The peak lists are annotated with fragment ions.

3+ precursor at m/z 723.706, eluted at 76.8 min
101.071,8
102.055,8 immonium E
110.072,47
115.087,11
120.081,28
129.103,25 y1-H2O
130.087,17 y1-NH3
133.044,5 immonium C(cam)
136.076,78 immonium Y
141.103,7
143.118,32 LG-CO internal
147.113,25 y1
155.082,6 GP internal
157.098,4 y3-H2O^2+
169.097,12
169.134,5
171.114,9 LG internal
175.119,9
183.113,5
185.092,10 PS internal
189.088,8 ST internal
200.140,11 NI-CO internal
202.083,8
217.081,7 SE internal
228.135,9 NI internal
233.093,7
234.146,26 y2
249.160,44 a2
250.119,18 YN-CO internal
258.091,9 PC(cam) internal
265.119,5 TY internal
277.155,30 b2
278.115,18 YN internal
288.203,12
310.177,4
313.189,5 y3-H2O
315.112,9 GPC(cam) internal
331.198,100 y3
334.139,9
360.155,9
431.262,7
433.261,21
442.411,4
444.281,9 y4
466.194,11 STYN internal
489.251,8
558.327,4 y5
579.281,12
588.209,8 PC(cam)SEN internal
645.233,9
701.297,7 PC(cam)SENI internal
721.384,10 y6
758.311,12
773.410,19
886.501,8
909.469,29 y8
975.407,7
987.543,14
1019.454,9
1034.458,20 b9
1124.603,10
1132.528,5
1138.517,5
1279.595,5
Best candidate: IYLGPC(cam)SENILSTYNIPSK (confident, 99%)
Chemical formula: C97H153N23O31S | Intensity explained: 65% | Bond coverage: 9 of 18 | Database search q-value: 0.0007 | From protein: Membrane protein insertase YidC (yidC, A0AA87TFL3) | Neutral mass: 2168.096 Da | Order taken from the database: I1-Y2, L3-N9, S12-T13

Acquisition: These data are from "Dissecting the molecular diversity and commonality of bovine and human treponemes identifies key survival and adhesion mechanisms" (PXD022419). Recorded for this sample: organism: Treponema sp. T19; material: cell pellet. enzyme=trypsin. Spectra were acquired on Q Exactive.